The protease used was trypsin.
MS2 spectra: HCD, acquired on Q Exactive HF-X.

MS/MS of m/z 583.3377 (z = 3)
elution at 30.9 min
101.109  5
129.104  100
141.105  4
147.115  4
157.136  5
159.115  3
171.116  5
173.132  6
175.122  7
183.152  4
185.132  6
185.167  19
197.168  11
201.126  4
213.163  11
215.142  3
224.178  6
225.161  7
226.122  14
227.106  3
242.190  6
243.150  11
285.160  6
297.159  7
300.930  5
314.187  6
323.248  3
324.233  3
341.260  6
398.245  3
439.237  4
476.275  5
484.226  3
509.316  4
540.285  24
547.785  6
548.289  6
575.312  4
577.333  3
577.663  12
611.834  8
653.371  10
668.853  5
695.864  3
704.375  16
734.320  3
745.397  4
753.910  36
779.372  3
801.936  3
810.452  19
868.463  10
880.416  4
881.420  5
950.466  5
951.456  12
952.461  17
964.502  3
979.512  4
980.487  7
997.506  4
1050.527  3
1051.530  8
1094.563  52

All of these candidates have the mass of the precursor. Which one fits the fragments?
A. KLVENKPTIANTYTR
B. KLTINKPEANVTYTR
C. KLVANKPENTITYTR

C = KLVANKPENTITYTR.

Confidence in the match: 0.99
Peak annotations: y1 +R at 175.122 | y3 +YT at 439.237 | y4 +T at 540.285 | y5 +I at 653.371 | y7 +NT at 868.463 | y8 +E at 997.506 | y9 +P at 1094.563 | y9²⁺ at 547.785 | y10²⁺ +K at 611.834 | y11²⁺ +N at 668.853 | y12²⁺ +A at 704.375 | y13²⁺ +V at 753.910 | y14²⁺ +L at 810.452 | b2 +KL at 242.190 | b3 +V at 341.260 | y8-NH3 at 980.487 | y12-NH3²⁺ at 695.864 | y13-NH3²⁺ at 745.397 | y14-NH3²⁺ at 801.936 | b2-H2O at 224.178 | b2-NH3 at 225.161 | b3-H2O at 323.248 | b3-NH3 at 324.233 | b5-NH3 at 509.316 | a1 at 101.109 | precursor-H2O³⁺ at 577.333 | precursor-NH3³⁺ at 577.663 | int(VA) at 171.116 | int(LV-CO) at 185.167 | int(LV) at 213.163 | int(TI) at 215.142 | int(PE) at 227.106 | int(NK) at 243.150 | int(VAN) at 285.160 | int(ANK) at 314.187 | int(LVAN) at 398.245 | y9²⁺ isotope at 548.289